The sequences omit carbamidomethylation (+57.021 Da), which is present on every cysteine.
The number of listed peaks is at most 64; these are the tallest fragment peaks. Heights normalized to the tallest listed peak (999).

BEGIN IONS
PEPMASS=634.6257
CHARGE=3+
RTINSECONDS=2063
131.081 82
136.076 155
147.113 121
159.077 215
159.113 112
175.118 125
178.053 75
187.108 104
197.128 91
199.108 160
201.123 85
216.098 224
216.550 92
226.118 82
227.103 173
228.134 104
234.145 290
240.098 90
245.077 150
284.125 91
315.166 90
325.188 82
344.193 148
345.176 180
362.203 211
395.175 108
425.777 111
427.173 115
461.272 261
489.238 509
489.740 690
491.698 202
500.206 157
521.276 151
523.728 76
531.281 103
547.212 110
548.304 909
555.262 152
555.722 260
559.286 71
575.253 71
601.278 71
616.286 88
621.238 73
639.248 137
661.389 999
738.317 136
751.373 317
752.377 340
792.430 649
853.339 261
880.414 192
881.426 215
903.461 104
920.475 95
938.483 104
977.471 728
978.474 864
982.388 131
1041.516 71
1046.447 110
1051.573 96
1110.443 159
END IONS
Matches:
1) M[+15.9949]SM[+15.9949]KEVDEQMLSVQSK (99%)
Elemental formula: C76H132N20O30S3
Theoretical neutral mass: 1900.8580 Da
Source protein: Tubulin beta-4A chain (Tubb4a, Q9D6F9)
Organism: Mus musculus
Order taken from the database: M1-E5
What each peak is: [(147.113, "y1"), (159.113, "int SV-28"), (187.108, "int SV"), (201.123, "int LS"), (216.098, "int QS"), (228.134, "int VQ"), (234.145, "y2"), (245.077, "int DE"), (315.166, "int SVQ"), (344.193, "y3-18"), (345.176, "y3-17"), (362.203, "y3"), (427.173, "b7^2"), (461.272, "y4"), (491.698, "b8^2"), (531.281, "y5-17"), (547.212, "b9-17^2"), (548.304, "y5"), (555.722, "b9^2"), (575.253, "b5-64"), (621.238, "b10^2"), (639.248, "b5"), (661.389, "y6"), (738.317, "b6"), (752.377, "y13-17^2"), (792.430, "y7"), (853.339, "b7"), (903.461, "y8-17"), (920.475, "y8"), (982.388, "b8"), (1046.447, "b9-64"), (1110.443, "b9")]

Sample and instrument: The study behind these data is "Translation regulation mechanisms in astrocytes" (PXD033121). Material from Mus musculus was analysed. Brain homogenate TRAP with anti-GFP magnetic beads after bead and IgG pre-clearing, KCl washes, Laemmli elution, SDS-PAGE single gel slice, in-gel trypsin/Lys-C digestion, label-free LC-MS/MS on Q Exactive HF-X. Cleaved with trypsin. Fragmentation used: HCD.